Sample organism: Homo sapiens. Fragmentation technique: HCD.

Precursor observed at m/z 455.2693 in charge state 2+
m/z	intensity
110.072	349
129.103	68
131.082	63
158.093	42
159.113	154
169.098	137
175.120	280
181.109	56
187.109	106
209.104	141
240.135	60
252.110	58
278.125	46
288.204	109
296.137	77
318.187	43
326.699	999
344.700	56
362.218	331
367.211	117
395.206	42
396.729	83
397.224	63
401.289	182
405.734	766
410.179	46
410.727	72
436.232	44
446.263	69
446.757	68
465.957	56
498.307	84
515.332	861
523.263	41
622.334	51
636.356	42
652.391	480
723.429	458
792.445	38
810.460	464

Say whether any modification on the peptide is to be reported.
No, nothing to report.

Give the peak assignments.
y1 +R (175.12); y2 +L (288.20); y3 +L (401.29); y4 +N (515.33); y5 +H (652.39); y5++ (326.70); y6 +A (723.43); y6++ (362.22); y7 +S (810.46); y7++ (405.73); b2 +VS (187.11); b4 +AH (395.21); b6 +NL (622.33); y1-NH3 (158.09); y4-NH3 (498.31); y5-NH3++ (318.19); y7-H2O (792.45); y7-H2O++ (396.73); y7-NH3++ (397.22); b2-H2O (169.10); b3-H2O (240.14); a2 (159.11); a4 (367.21); precursor-H2O++ (446.26); precursor-NH3++ (446.76); AH-CO internal (181.11); AH internal (209.10); HN internal (252.11); SAH-H2O internal (278.13); SAH internal (296.14); SAHN internal (410.18); AHNL internal (436.23); H immonium (110.07)

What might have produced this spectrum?
VSAHNLLR
ID confidence: 0.99

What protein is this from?
Spermatogenesis-associated protein 20 (SPATA20, Q8TB22), residues 648 to 655.

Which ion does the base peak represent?
Peak m/z 326.699 -> y5++: the last 5 residues (HNLLR), charge 2+.

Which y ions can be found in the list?
y1, y2, y3, y4, y5, y6 and y7.

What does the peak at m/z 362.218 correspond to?
m/z 362.218 is identified as y6++, representing the last 6 residues (AHNLLR), charge 2+.